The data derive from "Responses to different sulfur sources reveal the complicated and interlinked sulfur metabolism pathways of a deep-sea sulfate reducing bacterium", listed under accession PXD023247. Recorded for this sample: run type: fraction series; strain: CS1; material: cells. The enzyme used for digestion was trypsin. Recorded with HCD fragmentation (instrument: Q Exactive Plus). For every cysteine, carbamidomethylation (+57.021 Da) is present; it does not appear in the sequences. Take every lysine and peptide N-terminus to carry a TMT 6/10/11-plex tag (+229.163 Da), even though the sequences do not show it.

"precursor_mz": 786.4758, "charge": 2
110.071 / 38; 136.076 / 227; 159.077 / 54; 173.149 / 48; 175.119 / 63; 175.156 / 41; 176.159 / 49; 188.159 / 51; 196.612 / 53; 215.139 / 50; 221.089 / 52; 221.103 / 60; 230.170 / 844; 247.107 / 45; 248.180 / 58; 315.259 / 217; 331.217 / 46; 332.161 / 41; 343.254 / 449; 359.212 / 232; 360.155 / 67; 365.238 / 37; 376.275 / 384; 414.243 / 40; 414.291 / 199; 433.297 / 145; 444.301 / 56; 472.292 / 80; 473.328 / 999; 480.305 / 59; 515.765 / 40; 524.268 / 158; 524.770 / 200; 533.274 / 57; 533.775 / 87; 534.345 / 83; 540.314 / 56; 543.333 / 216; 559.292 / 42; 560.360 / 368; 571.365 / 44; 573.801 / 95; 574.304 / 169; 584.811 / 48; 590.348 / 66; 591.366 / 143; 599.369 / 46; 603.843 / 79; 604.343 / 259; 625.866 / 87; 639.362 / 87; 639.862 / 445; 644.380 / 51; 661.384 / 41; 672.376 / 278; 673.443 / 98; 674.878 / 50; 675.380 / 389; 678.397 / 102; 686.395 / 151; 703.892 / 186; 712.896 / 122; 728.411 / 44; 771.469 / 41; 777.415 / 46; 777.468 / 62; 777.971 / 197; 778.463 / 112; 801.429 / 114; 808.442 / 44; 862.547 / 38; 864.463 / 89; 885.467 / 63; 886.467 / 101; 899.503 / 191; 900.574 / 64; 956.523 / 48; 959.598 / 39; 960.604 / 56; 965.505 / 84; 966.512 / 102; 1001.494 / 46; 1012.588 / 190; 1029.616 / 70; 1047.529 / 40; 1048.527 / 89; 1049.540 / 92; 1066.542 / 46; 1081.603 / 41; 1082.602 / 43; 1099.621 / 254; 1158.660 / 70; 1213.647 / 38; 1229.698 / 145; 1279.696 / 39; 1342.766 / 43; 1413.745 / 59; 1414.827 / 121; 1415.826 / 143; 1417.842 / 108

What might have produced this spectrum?
IAEELNLSPK (99%)

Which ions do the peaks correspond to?
230.170 [cleaved tag]; 315.259 [a1]; 343.254 [b1]; 376.275 [y1]; 414.291 [b2]; 473.328 [y2]; 543.333 [b3]; 560.360 [y3]; 644.380 [a4]; 672.376 [b4]; 673.443 [y4]; 777.468 [parent-H2O++]; 899.503 [b6]; 900.574 [y6]; 1012.588 [b7]; 1029.616 [y7]; 1081.603 [b8-H2O]; 1082.602 [b8-NH3]; 1099.621 [b8]; 1158.660 [y8]; 1229.698 [y9]
Apparently also in the isolation window: AVAQSDYTVLITGESGTGK, 3+, precursor 785.77. Ions: 433.297 [y2]; 534.345 [y3]; 591.366 [y4]; 599.369 [b4]; 678.397 [y5]; 801.429 [b6]; 864.463 [y7]; 965.505 [y8]